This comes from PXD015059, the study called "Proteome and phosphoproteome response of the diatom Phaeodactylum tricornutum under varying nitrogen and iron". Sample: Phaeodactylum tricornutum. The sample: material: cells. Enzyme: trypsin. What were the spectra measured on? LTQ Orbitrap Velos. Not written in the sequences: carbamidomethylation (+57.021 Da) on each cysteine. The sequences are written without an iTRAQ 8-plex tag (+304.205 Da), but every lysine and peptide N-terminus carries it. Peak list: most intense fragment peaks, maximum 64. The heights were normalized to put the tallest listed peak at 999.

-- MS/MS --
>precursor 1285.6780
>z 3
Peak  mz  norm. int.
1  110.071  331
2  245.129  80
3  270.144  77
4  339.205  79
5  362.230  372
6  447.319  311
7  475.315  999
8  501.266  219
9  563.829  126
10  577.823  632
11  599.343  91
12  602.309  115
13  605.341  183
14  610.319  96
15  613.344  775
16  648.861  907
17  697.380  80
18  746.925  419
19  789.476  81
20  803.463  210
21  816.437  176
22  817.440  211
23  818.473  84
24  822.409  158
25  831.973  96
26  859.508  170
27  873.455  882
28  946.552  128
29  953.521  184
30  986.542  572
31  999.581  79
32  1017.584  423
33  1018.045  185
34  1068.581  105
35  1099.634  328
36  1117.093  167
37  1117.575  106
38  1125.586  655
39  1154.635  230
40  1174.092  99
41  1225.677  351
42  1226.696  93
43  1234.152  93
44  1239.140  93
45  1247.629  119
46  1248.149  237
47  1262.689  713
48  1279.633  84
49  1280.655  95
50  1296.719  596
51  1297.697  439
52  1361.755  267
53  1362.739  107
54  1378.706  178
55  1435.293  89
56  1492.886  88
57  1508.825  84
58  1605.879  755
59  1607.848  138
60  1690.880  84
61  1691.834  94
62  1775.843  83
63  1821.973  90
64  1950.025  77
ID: GIPTSVSAHAAPVLGQDETNPFVYLLGPNPSVFR [0.99]
Bond coverage: 24 of 33
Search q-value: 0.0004
Protein: Uncharacterized protein (PHATRDRAFT_50592, B7GEL9)
Location: 308-341
Neutral mass: 3854.012 Da
Fragment assignments:
y5 605.341
y7 816.437
y8 873.455
y9 986.542
y10 1099.634
y11 1262.689
y12 1361.755
y13 1508.825
y14 1605.879
y17 1950.025
y32(2+) 1690.880
b1 362.230
b2 475.315
b6 859.508
b7 946.552
b8 1017.584
b9 1154.635
b9(2+) 577.823
b10 1225.677
b10(2+) 613.344
b11 1296.719
b11(2+) 648.861
b12(2+) 697.380
b13(2+) 746.925
b14(2+) 803.463
b15(2+) 831.973
b17(2+) 953.521
b18(2+) 1018.045
b19(2+) 1068.581
b20(2+) 1125.586
b21(2+) 1174.092
b22(2+) 1247.629
b24(2+) 1378.706
b8-18 999.581
b20-17(2+) 1117.093
b22-17(2+) 1239.140
a2 447.319
int. PF 245.129
int. AAPV 339.205
int. PVLGQD 610.319
imm. H 110.071